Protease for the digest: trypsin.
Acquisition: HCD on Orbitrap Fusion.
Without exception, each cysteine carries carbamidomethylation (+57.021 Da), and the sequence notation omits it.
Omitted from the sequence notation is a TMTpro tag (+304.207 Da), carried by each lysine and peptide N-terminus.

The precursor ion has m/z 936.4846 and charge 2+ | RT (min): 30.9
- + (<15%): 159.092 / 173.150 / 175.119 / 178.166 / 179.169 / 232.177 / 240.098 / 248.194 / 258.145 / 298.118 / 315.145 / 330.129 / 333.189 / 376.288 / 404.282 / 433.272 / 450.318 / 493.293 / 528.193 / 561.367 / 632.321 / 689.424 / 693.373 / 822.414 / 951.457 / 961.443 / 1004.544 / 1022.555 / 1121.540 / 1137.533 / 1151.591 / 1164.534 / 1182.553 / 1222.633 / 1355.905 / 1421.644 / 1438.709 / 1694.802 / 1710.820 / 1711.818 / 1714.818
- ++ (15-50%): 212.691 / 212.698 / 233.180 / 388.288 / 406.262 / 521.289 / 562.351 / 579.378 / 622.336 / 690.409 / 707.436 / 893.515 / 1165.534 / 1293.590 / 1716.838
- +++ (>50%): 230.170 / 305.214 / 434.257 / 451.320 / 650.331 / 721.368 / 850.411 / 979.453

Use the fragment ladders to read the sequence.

Given a precursor m/z of 936.4846 and a charge of 2+, the neutral mass equals 1870.955 Da.

The y series goes from the C-terminus, and its starting value is water plus a proton (19.018):
y1 451.320: +432.302 = K(+304.21)
y2 579.378: +128.058 = Q
y3 707.436: +128.058 = Q
y4 893.515: +186.079 = W
y5 1022.555: +129.040 = E
y6 1151.591: +129.036 = E
y7 1222.633: +71.042 = A
y9 1438.709: +216.076 = a mass that would fit D + T, or E + S
Subtracting the last y ion from MH+: 433.25 = E with the terminal +304.21

From a start of one proton (1.007), the b ions read from the N-terminal end:
b1 434.257: +433.250 = E with the terminal +304.21
b2 521.289: +87.032 = S
b3 650.331: +129.042 = E
b4 721.368: +71.037 = A
b5 850.411: +129.043 = E
b6 979.453: +129.042 = E
b7 1165.534: +186.081 = W
b8 1293.590: +128.056 = Q
b9 1421.644: +128.054 = Q
Remaining mass between the last b ion and MH+ - H2O: 432.31 = K(+304.21)

Peptide matched to the spectrum: ESEAEEWQQK, computed mass 1870.956 Da.

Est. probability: 99%
Annotated peaks: y1 = 451.320, y2 = 579.378, y3 = 707.436, y4 = 893.515, y5 = 1022.555, y6 = 1151.591, y7 = 1222.633, y9 = 1438.709, b1 = 434.257, b2 = 521.289, b3 = 650.331, b4 = 721.368, b5 = 850.411, b6 = 979.453, b7 = 1165.534, b8 = 1293.590, b9 = 1421.644, y2-18 = 561.367, y2-17 = 562.351, y3-18 = 689.424, y3-17 = 690.409, y5-18 = 1004.544, b3-18 = 632.321, b6-18 = 961.443, a1 = 406.262, a2 = 493.293, a3 = 622.336, a4 = 693.373, a5 = 822.414, a6 = 951.457, a7 = 1137.533, internal WQ = 315.145, internal EAE = 330.129, imm(W) = 159.092, tag ion = 305.214